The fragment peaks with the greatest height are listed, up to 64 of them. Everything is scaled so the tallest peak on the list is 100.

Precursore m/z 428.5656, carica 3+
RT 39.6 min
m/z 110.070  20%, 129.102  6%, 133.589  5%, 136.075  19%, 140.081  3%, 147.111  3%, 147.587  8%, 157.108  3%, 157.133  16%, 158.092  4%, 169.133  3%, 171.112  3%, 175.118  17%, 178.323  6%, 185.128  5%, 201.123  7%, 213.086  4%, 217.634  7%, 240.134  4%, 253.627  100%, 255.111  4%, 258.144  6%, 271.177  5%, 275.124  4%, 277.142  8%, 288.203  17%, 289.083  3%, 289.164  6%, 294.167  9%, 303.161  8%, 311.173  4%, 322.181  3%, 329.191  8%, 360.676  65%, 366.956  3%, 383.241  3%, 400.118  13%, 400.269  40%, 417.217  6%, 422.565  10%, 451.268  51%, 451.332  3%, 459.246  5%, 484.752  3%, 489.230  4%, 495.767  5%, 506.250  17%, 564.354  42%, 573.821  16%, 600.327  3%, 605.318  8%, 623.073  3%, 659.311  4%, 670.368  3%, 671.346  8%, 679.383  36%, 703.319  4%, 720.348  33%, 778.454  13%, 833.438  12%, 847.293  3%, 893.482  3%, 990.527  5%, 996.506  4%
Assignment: HRPDVDLYLR - 99%
Modified residues: none
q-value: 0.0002
Protein: Uncharacterized protein (FGENESH: predicted gene_17.113, A0A0K3CP54)
Organism: Rhodotorula toruloides
Stretches of unproven order: none
Explained peaks: immonium H (110.070) | immonium Y (136.075) | b2++ (147.587) | y1-H2O+ (157.108) | y1-NH3+ (158.092) | y1+ (175.118) | internal PD (213.086) | b4++ (253.627) | y2-NH3+ (271.177) | b2-NH3+ (277.142) | y2+ (288.203) | b2+ (294.167) | b5++ (303.161) | b6++ (360.676) | b7++ (417.217) | precursor-H2O+++ (422.565) | y3+ (451.268) | b4-NH3+ (489.230) | y8++ (495.767) | b4+ (506.250) | y4+ (564.354) | y9++ (573.821) | b5+ (605.318) | y5+ (679.383) | b6-NH3+ (703.319) | b6+ (720.348) | y6+ (778.454) | b7+ (833.438) | y7+ (893.482) | y8+ (990.527) | b8+ (996.506)

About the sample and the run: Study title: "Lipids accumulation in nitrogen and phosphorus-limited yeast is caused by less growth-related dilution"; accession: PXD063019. The study's record names Yarrowia lipolytica and Rhodotorula toruloides. Experimental condition: strain: IFO0880; material: cells; method: label-free data-dependent acquisition, Orbitrap Fusion Lumos. Digestion: trypsin. These are HCD spectra.